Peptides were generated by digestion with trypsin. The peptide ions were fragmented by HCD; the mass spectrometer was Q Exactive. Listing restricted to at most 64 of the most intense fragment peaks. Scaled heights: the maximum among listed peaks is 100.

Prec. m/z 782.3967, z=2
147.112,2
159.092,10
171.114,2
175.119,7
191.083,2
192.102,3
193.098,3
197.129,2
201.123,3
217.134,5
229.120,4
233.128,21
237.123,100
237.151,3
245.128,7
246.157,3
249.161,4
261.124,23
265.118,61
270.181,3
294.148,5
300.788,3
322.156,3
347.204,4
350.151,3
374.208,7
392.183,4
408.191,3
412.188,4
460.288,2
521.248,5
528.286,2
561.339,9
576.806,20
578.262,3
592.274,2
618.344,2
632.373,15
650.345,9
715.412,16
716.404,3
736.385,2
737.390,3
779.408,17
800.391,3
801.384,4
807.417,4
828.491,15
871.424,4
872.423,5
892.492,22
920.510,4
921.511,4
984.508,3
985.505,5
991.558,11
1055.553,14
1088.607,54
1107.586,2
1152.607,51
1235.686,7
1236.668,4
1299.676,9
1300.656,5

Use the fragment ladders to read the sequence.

The 2+ precursor at m/z 782.3967 corresponds to a neutral mass of 1562.779 Da.

y series, read from the C-terminus, starting from water plus a proton (19.018):
y1 175.119: +156.101 = R
y2 246.157: +71.038 = A
y3 347.204: +101.047 = T
y4 460.288: +113.084 = L/I
y5 561.339: +101.051 = T
y6 632.373: +71.034 = A
y7 779.408: +147.035 = M(+15.99)
y8 892.492: +113.084 = L/I
y9 1055.553: +163.061 = Y
y10 1152.607: +97.054 = P
y11 1299.676: +147.069 = F
Step from the final y ion to the whole peptide (MH+): 264.11 = a mass that would fit T + Y

Here is the b series, read from the N-terminus and starting from a proton (1.007):
b2 265.118: +264.111 = a mass that would fit T + Y
b3 412.188: +147.070 = F

Putting the steps together: {264.111}FPYLM[+15.9949]ATLTAR. This is not a full sequence. Leu and Ile weigh the same, so both are written L.

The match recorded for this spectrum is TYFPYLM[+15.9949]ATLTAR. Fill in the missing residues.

264.111 Da is TY, whose residues add up to 264.111.
Calculated mass 1562.780 Da; observed 1562.779 Da.

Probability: 0.99
Labelled peaks:
175.119 → y1
246.157 → y2
347.204 → y3
460.288 → y4
561.339 → y5
632.373 → y6
779.408 → y7
892.492 → y8
1055.553 → y9
528.286 → y9++
1152.607 → y10
576.806 → y10++
1299.676 → y11
650.345 → y11++
265.118 → b2
412.188 → b3
715.412 → y7-CH4SO
828.491 → y8-CH4SO
991.558 → y9-CH4SO
1088.607 → y10-CH4SO
1235.686 → y11-CH4SO
618.344 → y11-CH4SO++
237.123 → a2
217.134 → internal FP-CO
233.128 → internal PY-CO
245.128 → internal FP
261.124 → internal PY
374.208 → internal PYL
408.191 → internal YFP
Probable second peptide in the scan: LDYWLAYETIM[+15.9949]K [z=2] - y1 147.112, b2 229.120, y2 294.148, b3 392.183, b4 578.262, y6 800.391, y7 871.424, y8 984.508